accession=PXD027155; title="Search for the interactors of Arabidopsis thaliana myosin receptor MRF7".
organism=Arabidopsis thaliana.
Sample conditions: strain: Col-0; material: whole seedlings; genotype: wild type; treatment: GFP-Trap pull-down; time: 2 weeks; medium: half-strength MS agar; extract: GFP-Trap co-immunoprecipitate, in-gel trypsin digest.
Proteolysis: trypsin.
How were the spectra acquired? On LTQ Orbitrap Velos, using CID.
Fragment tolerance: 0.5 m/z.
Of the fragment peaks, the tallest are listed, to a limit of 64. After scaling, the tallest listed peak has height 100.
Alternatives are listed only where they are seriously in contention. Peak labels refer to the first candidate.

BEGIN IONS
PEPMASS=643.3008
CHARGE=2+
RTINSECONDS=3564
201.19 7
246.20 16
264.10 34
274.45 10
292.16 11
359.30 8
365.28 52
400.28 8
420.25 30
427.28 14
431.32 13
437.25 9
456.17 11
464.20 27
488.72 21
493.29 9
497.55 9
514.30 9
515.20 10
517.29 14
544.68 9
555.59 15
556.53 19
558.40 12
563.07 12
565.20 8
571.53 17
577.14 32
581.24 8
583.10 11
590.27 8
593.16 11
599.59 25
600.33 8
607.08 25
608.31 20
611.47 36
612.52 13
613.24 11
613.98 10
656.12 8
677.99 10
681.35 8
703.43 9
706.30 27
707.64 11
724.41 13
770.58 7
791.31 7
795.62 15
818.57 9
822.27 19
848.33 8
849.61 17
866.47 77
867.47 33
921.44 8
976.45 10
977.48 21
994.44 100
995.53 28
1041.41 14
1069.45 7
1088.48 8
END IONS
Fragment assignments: 201.19 [y2-NH3], 264.10 [a2], 292.16 [b2], 365.28 [y3], 420.25 [b3], 464.20 [y4], 563.07 [b4-NH3], 571.53 [y9²⁺], 577.14 [y5], 706.30 [y6], 822.27 [b6], 848.33 [y7-H2O], 866.47 [y7], 867.47 [y7 M+1], 921.44 [b7], 976.45 [y8-H2O], 994.44 [y8], 995.53 [y8 M+1]
Possible identities:
  (cam)-SFQC(cam)ELVM(ox)AK | uncertain
Neutral mass: 1284.587 Da